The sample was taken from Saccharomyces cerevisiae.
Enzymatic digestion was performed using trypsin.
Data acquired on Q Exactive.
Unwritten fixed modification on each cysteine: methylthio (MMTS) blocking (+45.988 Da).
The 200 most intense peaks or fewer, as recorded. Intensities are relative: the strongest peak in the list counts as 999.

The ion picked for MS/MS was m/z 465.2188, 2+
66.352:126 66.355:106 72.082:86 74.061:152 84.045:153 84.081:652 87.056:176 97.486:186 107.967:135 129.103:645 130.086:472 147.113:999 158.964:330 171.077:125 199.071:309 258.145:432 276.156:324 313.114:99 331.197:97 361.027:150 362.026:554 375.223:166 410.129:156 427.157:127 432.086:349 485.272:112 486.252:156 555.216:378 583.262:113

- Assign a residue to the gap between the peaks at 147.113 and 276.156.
  The distance between the peaks is 129.043, which fits the residue mass of glutamate (E), 129.043.

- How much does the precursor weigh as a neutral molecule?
  928.423 Da, the result of (m/z minus 1.00728) times 2.

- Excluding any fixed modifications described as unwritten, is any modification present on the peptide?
  Yes. What should be reported: cyclisation to pyroglutamate on the N-terminus.

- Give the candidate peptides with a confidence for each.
  [Gln->pyro-Glu]-QSNNQVEK, near certain

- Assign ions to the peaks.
  72.082 = imm(V) | 84.045 = a1 | 84.081 = imm(K-17) | 87.056 = imm(N) | 129.103 = y1-18 | 130.086 = y1-17 | 147.113 = y1 | 171.077 = a2 | 199.071 = b2 | 258.145 = y2-18 | 276.156 = y2 | 313.114 = b3 | 375.223 = y3 | 410.129 = b4-17 | 427.157 = b4 | 485.272 = y4-18 | 486.252 = y4-17 | 555.216 = b5